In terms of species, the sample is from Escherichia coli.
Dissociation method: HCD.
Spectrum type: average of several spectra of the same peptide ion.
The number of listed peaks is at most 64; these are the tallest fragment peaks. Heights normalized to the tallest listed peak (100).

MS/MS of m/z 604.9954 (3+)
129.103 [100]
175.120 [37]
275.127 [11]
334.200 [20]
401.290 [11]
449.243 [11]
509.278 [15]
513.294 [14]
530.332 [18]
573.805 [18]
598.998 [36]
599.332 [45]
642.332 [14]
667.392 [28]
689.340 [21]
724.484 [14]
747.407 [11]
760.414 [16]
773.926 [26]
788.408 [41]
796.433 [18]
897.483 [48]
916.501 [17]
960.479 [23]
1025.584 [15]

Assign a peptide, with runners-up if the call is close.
{"YRSPQGVKTEHEILR": "secure, 99%"}

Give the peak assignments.
175.120 y1, 334.200 y5^2, 401.290 y3, 449.243 y7^2, 509.278 b9^2, 513.294 y8^2, 530.332 y4, 573.805 b10^2, 598.998 parent-H2O^3, 599.332 parent-H2O^3+i, 642.332 b11^2, 667.392 y5, 689.340 b6, 747.407 y13^2, 760.414 a7, 788.408 b7, 796.433 y6, 897.483 y7, 916.501 b8, 1025.584 y8

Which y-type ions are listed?
y1, y3, y4, y5, y6, y7, y8 and y13.